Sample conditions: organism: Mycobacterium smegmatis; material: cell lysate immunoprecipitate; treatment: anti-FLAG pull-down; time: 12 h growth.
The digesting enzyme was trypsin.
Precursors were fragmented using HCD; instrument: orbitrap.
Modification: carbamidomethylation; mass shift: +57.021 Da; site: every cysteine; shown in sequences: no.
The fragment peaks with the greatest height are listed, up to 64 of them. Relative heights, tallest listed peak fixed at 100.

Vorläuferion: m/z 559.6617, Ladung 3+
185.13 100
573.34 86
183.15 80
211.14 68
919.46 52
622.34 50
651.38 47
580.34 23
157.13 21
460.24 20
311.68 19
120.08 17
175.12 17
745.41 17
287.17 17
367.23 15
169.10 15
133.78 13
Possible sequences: {"APGVLAAAPLATAPSTIR": 0.90}
PTMs: none
Calculated mass: 1675.9621 Da
Explained intensity: 33%
Bond coverage: 6 of 17
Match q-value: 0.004
Measured neutral mass: 1675.963 Da
Fragment assignments:
573.34: y5
651.38: b8
580.34: b7
175.12: y1
745.41: y7
287.17: y5++
169.10: b2